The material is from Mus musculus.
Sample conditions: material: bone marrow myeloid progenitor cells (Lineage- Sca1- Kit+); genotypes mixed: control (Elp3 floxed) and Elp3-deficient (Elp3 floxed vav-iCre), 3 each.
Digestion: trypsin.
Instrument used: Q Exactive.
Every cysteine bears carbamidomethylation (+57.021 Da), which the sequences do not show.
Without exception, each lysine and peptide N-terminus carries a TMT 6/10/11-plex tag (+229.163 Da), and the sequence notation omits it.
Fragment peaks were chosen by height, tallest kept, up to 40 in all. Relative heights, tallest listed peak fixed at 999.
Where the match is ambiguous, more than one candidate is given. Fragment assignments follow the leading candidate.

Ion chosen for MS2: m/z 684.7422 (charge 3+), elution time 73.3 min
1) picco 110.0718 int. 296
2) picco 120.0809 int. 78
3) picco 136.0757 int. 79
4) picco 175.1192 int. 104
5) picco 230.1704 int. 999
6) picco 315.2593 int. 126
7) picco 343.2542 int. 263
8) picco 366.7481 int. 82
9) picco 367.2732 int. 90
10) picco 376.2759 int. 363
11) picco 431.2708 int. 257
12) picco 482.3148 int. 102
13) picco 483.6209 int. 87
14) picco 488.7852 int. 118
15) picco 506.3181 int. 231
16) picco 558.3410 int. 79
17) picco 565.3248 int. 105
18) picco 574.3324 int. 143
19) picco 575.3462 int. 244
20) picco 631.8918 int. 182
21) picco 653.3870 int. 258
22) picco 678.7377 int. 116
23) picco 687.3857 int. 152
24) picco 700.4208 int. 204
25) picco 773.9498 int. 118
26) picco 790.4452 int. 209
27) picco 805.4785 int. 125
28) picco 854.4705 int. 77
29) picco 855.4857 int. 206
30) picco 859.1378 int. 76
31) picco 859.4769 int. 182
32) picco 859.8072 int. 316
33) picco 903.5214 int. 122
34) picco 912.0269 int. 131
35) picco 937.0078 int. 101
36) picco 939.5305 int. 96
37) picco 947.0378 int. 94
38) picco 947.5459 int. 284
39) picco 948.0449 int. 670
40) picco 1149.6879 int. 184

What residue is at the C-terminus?
Lysine, written K.

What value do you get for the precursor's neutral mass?
The expression (m/z − 1.00728) × 3 evaluates to 2051.205 Da.

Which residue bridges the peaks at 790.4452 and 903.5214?
Difference 113.0762, in line with leucine or isoleucine (L/I) (residue mass 113.0841).

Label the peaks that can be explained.
y1+ +K 376.28
y2++ +K 367.27
y4++ +TE 482.31
y6+ +GE 1149.69
y6++ 575.35
y7++ +I 631.89
y8++ +H 700.42
y9++ +F 773.95
y10++ +Y 855.49
b1+ +L 343.25
b2+ +Y 506.32
b3+ +F 653.39
b4+ +H 790.45
b5+ +I 903.52
a1+ 315.26
prec-H2O+++ 678.74
imm H 110.07
imm F 120.08
imm Y 136.08
intact tag 230.17

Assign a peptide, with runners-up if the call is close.
#1 LYFHIGETEKK (prob. 99%)

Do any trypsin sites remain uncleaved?
Missed after K10; count 1.